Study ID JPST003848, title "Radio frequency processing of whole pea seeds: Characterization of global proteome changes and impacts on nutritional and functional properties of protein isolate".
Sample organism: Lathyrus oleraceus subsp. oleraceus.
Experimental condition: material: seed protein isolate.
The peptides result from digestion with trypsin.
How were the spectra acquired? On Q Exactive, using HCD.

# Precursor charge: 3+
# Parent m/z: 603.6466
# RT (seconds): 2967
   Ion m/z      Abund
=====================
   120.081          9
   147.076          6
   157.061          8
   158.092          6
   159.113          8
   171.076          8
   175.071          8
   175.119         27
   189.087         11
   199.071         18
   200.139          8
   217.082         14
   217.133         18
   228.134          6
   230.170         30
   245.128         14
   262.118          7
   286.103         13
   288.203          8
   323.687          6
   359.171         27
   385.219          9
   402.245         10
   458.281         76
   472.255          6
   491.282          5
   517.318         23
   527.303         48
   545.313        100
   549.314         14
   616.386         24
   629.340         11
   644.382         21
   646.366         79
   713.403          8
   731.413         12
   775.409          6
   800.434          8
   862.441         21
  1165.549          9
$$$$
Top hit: (tmt)-K(succ)SVSSESEPFNLR
Confidence in the match: 90%
Calculated mass: 1807.9155 Da; Matched intensity: 95%; Bond coverage: 11 of 12; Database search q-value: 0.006
Fragment annotation:
y1 175.119
y2 288.203
y3 402.245
y4 549.314
y5 646.366
y5^2 323.687
y6 775.409
y7 862.441
y10 1165.549
b1 458.281
b2 545.313
b3 644.382
b4 731.413
y1-NH3 158.092
y3-NH3 385.219
y5-NH3 629.340
b2-H2O 527.303
b4-H2O 713.403
b5-H2O 800.434
a2 517.318
a3 616.386
int(SS-CO) 147.076
int(SS-H2O) 157.061
int(SS) 175.071
int(SE-CO) 189.087
int(SE-H2O) 199.071
int(NL-CO) 200.139
int(SE) 217.082
int(PF-CO) 217.133
int(NL) 228.134
int(PF) 245.128
int(FN) 262.118
int(PFN) 359.171
int(PFNL) 472.255
immonium F 120.081
whole tag 230.170